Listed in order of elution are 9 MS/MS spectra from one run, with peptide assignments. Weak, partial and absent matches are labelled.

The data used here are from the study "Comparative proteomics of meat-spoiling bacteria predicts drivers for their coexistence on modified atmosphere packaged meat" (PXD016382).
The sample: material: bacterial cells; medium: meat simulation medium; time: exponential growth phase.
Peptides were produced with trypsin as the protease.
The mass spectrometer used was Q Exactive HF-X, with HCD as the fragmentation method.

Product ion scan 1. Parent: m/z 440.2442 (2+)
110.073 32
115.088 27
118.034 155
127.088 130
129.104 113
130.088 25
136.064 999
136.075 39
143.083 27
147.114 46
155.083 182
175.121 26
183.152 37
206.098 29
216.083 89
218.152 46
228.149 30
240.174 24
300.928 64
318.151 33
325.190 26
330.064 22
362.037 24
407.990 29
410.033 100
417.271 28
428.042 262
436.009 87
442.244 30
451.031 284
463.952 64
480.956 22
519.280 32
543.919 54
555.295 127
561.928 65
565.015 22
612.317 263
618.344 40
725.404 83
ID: no confident match

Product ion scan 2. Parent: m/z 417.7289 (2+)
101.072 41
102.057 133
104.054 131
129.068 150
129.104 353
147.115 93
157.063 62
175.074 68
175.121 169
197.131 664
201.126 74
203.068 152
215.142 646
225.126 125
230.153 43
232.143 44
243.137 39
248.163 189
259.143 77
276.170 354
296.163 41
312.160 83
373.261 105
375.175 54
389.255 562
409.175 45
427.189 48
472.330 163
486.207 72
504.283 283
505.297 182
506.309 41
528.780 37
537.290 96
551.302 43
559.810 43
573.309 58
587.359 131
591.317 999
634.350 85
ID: no peptide assigned

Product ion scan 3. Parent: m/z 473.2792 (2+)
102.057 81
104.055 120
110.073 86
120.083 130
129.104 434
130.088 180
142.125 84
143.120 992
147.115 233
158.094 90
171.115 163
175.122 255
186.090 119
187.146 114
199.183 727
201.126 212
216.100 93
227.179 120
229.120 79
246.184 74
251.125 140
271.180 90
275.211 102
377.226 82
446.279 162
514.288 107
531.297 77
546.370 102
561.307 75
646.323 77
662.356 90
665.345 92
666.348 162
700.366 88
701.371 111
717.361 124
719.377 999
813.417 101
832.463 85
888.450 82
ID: LIGTDISAR
Reliability: 98%
Runners-up: -
Assigned peaks: 158.094 y1-NH3, 175.122 y1, 199.183 a2, 227.179 b2, 446.279 y4, 561.307 y5, 662.356 y6, 701.371 y7-H2O, 719.377 y7, 832.463 y8
Apparently also in the isolation window: GISGTNSTWHMVK, charge 3, m/z 473.24; its peaks: 147.115 y1, 171.115 b2, 246.184 y2, 377.226 y3, 514.288 y4, 700.366 y5, 888.450 y7

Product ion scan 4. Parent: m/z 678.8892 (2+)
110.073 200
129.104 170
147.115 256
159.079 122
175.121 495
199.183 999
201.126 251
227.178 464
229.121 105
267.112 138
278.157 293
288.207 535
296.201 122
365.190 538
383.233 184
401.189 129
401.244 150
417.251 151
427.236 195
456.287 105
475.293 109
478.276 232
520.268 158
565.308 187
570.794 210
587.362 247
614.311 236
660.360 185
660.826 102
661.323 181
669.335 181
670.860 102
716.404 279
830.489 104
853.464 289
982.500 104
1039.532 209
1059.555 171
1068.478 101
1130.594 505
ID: IIANDLNQSIQK
Reliability: 85%
Runners-up: -
Assigned peaks: 129.104 y1-H2O, 147.115 y1, 199.183 a2, 227.178 b2, 475.293 y4, 830.489 y7, 1059.555 y9, 1130.594 y10

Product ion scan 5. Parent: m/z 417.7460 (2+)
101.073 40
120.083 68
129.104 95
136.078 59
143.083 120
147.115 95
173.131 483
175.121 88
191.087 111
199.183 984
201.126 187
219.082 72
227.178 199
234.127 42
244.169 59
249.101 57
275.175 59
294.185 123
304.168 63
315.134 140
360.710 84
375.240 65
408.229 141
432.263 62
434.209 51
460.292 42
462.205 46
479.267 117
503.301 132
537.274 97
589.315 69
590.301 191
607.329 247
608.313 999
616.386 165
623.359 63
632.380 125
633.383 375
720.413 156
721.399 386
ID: LLAENFK
Reliability: 98%
Runners-up: -
Assigned peaks: 120.083 F immonium, 129.104 y1-H2O, 147.115 y1, 199.183 a2, 227.178 b2, 294.185 y2, 315.134 internal AEN, 408.229 y3, 462.205 internal AENF, 537.274 y4, 590.301 y5-H2O, 608.313 y5, 721.399 y6

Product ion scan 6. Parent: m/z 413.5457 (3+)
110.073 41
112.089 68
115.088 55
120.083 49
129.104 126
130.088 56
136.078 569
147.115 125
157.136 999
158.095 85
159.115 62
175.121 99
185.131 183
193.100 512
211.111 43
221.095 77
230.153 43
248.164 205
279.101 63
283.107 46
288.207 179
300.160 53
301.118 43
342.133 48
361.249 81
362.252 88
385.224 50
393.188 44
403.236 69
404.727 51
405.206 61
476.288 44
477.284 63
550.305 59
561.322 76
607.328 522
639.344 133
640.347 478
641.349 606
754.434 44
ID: YEFHVSVETK
Reliability: 45%
Runners-up: -
Assigned peaks: 110.073 H immonium, 120.083 F immonium, 130.088 y1-NH3, 136.078 Y immonium, 147.115 y1, 230.153 y2-H2O, 248.164 y2

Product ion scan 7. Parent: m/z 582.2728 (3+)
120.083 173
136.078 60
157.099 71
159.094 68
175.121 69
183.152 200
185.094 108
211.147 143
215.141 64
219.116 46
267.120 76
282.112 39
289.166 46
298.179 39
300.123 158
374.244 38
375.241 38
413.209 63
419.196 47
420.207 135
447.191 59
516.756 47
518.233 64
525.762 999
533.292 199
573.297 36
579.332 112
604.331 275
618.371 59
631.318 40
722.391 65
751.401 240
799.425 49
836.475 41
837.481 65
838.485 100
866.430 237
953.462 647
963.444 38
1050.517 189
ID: unknown

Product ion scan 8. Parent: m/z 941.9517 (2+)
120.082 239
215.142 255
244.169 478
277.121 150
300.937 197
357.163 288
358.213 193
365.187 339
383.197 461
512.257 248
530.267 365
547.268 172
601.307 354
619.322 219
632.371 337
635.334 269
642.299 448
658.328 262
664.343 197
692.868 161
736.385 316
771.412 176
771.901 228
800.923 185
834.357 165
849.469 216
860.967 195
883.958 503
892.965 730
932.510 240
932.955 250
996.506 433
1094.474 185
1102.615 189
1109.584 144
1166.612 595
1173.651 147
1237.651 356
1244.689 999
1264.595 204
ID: unidentified

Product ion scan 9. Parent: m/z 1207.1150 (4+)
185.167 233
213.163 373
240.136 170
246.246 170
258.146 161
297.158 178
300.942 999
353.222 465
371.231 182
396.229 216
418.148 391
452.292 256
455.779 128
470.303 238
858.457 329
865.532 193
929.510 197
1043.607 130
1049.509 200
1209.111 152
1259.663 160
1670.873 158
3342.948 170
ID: unassigned